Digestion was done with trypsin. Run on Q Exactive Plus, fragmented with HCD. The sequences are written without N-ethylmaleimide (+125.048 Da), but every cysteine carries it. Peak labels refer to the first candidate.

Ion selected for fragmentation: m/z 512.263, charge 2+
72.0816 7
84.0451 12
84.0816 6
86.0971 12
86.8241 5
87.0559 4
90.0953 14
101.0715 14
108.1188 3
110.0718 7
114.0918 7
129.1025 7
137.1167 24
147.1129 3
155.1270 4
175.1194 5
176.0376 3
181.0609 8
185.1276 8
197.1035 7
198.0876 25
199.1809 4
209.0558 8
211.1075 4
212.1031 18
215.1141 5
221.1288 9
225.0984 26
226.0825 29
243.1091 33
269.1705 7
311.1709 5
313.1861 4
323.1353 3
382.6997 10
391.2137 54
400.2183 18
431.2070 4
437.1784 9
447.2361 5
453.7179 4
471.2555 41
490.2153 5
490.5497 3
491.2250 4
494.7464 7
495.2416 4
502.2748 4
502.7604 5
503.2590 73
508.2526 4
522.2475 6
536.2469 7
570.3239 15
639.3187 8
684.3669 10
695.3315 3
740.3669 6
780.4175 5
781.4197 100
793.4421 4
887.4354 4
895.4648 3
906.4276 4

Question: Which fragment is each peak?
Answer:
ion	m/z
y1 +R[Label:13C(6)15N(4)]	185.1276
y2 +Q	313.1861
y3 +S	400.2183
y4 +A	471.2555
y5 +V	570.3239
y6 +N	684.3669
y7 +P	781.4197
y7(2+)	391.2137
y8 +N	895.4648
b2 +QN	243.1091
y7-17(2+)	382.6997
b2-18	225.0984
b2-17	226.0825
b3-17	323.1353
b4-17	437.1784
b5-17	536.2469
a1	101.0715
a2	215.1141
parent-18(2+)	503.2590
internal NP	212.1031
internal PNV	311.1709
immonium V	72.0816
immonium Q-17	84.0451
immonium N	87.0559

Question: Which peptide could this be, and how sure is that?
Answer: QNPNVASQR[Label:13C(6)15N(4)]
Chance of being right: 0.90
Not ruled out: none in contention

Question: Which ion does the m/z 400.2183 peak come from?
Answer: The peak at m/z 400.2183 comes from y3, that is, the last 3 residues (SQR), charge 1+.

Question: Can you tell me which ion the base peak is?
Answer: The signal at m/z 781.4197 is annotated y7: the last 7 residues (PNVASQR), charge 1+.

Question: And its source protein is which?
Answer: Stromal interaction molecule homolog (Stim, P83094), residues 46 to 54 (not unique: other genes encoding it, 1).